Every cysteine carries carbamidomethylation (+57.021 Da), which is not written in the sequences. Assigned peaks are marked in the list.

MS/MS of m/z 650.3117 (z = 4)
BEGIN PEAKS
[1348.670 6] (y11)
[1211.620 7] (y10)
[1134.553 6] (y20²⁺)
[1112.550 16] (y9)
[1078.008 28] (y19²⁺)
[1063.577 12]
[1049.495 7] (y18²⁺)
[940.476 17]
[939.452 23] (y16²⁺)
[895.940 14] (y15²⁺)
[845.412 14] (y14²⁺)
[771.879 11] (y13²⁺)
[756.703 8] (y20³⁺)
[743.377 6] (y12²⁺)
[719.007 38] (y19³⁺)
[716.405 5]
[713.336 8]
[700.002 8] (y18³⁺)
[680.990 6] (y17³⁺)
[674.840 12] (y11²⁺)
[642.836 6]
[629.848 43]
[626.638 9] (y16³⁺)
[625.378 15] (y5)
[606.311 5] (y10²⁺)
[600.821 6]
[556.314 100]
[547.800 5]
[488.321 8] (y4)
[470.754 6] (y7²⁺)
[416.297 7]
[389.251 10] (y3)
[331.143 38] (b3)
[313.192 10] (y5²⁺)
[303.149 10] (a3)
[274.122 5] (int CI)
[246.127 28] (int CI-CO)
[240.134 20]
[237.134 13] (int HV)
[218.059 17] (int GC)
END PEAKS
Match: IGCIGGYSTFGHHVGDWEHVTIR - almost certain, 99%
Monoisotopic mass: 2597.2234 Da
Share of listed intensity explained: 63%
Source protein: Uncharacterized protein (NEMVEDRAFT_v1g56592, A7RN60)
Location: 27-49
Taxon: Nematostella vectensis
Termini: one end was not made by the enzyme

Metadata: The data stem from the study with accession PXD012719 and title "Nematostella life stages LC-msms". Organism: Nematostella vectensis. Protease for the digest: trypsin. For these measurements the instrument was Q Exactive and fragmentation was done by HCD.